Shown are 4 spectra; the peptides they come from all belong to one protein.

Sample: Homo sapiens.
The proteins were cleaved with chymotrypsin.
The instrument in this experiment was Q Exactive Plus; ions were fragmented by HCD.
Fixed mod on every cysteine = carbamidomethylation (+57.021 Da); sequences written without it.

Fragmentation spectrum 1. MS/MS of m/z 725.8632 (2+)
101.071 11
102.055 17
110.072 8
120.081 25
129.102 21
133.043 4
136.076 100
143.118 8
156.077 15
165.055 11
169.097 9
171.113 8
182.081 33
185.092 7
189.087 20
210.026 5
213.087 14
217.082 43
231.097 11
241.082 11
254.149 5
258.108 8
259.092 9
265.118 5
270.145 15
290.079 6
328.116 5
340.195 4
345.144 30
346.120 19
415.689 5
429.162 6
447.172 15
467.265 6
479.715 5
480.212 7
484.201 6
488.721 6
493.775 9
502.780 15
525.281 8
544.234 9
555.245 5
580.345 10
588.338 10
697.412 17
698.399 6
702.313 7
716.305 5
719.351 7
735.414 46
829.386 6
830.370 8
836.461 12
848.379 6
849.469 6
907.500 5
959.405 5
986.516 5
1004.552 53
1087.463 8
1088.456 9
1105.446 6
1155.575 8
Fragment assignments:
156.08 → y1
340.20 → y3
525.28 → y5
735.41 → y7
836.46 → y8
907.50 → y9
1004.55 → y10
502.78 → y10++
217.08 → b2
346.12 → b3
447.17 → b4
716.31 → b7
493.78 → y10-H2O++
328.12 → b3-H2O
429.16 → b4-H2O
189.09 → a2
270.15 → TPA internal
467.27 → PIGQA internal
580.35 → PIGQAI internal
101.07 → immonium Q
102.06 → immonium E
110.07 → immonium H
Proposed sequence: SEETPATPIGQAIH
ID confidence: 99%
Lower-ranked matches: none close

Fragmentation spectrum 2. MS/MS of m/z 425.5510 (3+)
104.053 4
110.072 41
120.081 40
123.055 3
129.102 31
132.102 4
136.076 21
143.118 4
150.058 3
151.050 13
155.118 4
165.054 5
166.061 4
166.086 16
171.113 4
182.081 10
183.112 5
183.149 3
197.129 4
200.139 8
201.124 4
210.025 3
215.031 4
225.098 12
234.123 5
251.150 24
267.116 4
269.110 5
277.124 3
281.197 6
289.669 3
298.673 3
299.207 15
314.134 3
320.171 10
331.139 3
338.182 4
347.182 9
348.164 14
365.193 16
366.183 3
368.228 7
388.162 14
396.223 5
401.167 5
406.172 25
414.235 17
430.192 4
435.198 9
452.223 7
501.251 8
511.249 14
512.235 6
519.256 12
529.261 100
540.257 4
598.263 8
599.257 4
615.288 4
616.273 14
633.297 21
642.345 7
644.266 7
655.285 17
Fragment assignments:
182.08 → y1
269.11 → y2
406.17 → y3
519.26 → y4
633.30 → y5
200.14 → b2
299.21 → b3
414.24 → b4
529.26 → b5
642.35 → b6
388.16 → y3-H2O
615.29 → y5-H2O
616.27 → y5-NH3
183.11 → b2-NH3
281.20 → b3-H2O
396.22 → b4-H2O
511.25 → b5-H2O
512.24 → b5-NH3
143.12 → AV-CO internal
171.11 → AV internal
225.10 → HS internal
251.15 → LH internal
320.17 → LHS-H2O internal
338.18 → LHS internal
365.19 → NLH internal
401.17 → AVDD internal
452.22 → NLHS internal
110.07 → immonium H
136.08 → immonium Y
Proposed sequence: KAVDDLNLHSY
ID confidence: 99%
Lower-ranked matches: none close

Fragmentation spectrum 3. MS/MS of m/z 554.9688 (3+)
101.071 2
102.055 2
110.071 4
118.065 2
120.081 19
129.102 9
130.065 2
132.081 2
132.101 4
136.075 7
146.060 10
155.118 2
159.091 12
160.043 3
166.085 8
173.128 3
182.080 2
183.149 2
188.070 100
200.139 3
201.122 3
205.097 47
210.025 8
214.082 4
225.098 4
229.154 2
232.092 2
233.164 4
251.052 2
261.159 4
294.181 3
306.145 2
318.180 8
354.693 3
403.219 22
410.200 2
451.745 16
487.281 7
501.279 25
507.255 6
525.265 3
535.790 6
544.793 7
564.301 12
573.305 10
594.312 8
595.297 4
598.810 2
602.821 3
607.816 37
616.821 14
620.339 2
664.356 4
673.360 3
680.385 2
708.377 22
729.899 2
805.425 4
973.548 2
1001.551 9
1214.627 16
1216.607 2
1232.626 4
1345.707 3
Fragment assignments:
205.10 → y1
318.18 → y2
225.10 → b2
595.30 → b5
708.38 → b6
354.69 → b6++
805.43 → b7
403.22 → b7++
451.75 → b8++
1001.55 → b9
501.28 → b9++
544.79 → b10++
573.31 → b11++
1232.63 → b12
616.82 → b12++
1345.71 → b13
673.36 → b13++
729.90 → b14++
535.79 → b10-H2O++
564.30 → b11-H2O++
1214.63 → b12-H2O
607.82 → b12-H2O++
664.36 → b13-H2O++
680.39 → a6
173.13 → SI-CO internal
201.12 → SI internal
214.08 → SGS-H2O internal
232.09 → SGS internal
294.18 → PPV internal
525.27 → PPVSGS internal
110.07 → immonium H
159.09 → immonium W
Proposed sequence: SHVRDLPPVSGSIIW
ID confidence: 99%
Lower-ranked matches: none close

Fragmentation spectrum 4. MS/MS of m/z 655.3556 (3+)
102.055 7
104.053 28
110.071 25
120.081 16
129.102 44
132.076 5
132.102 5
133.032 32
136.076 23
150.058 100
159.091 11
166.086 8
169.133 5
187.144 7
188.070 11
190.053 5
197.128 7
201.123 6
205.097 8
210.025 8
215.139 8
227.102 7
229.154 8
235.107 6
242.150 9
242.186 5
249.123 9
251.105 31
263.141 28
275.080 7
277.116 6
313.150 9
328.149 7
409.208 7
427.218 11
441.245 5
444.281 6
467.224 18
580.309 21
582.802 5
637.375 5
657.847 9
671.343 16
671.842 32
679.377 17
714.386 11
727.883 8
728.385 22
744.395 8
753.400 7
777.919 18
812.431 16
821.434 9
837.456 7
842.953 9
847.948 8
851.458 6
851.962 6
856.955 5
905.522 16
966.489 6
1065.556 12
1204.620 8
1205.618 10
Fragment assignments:
150.06 → y1
263.14 → y2
467.22 → b4
580.31 → b5
679.38 → b6
966.49 → b9
1065.56 → b10
753.40 → b14++
851.46 → b16++
441.25 → y8-H2O++
744.40 → b14-H2O++
842.95 → b16-NH3++
201.12 → a2
313.15 → PNT internal
102.06 → immonium E
104.05 → immonium M
110.07 → immonium H
851.96 → b16++ isotope
Proposed sequence: DLTHIVGTEVKPNTPVLM
ID confidence: 99%
Lower-ranked matches: none close

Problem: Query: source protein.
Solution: Cytoplasmic dynein 1 heavy chain 1 (DYNC1H1, Q14204).